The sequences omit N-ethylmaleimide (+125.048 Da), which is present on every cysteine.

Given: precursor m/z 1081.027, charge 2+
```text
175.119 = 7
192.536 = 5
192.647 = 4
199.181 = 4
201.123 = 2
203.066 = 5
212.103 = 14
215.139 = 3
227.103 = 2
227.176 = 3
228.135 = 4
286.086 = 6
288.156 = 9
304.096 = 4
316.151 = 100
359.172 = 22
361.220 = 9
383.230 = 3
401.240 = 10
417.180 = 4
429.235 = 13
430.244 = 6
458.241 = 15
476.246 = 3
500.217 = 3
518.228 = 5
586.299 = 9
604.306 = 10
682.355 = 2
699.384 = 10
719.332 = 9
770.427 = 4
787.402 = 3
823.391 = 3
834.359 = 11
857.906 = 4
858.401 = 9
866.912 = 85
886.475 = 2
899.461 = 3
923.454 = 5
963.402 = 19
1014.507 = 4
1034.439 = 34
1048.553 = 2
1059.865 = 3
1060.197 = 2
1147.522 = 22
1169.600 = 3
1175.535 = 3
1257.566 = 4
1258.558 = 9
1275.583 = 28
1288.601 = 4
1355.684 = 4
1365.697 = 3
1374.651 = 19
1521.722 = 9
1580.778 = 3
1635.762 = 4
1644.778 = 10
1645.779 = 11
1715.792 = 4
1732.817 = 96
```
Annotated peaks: y(1) = 175.119 | int. LI-CO = 199.181 | b(2) = 203.066 | int. PN = 212.103 | int. LI = 227.176 | int. VQ = 228.135 | a(3) = 288.156 | b(3) = 316.151 | int. PNF = 359.172 | y(3) = 361.220 | a(4) = 401.240 | b(4) = 429.235 | y(4)-H2O = 458.241 | y(4) = 476.246 | y(5)-H2O = 586.299 | y(5) = 604.306 | int. PNFVQL = 699.384 | y(6) = 719.332 | b(7) = 787.402 | y(7) = 834.359 | y(15)-H2O^2+ = 857.906 | y(15)-NH3^2+ = 858.401 | y(15)^2+ = 866.912 | b(8) = 886.475 | y(16)^2+ = 923.454 | y(8) = 963.402 | y(9) = 1034.439 | y(10) = 1147.522 | y(11)-H2O = 1257.566 | y(11)-NH3 = 1258.558 | y(11) = 1275.583 | y(12) = 1374.651 | y(13) = 1521.722 | y(14) = 1635.762 | y(15)-NH3 = 1715.792 | y(15) = 1732.817
What it could be:
  SDLIPNFVQLAQ(deam)DDQDSVR | 0.99
Modified residues: deamidation on Q12 | Theoretical neutral mass: 2160.0335 Da | Backbone bonds with an ion: 16 of 18 | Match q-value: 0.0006 | Neutral mass: 2160.039 Da

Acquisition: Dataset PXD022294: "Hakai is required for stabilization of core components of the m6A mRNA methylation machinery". Species: Drosophila melanogaster. The sample: strain: S2R+; material: cells; silac mix: Hakai knockdown (heavy) vs lacZ control knockdown (light), forward. Proteolysis was carried out with trypsin. The peptide ions were fragmented by HCD; the mass spectrometer was Q Exactive Plus.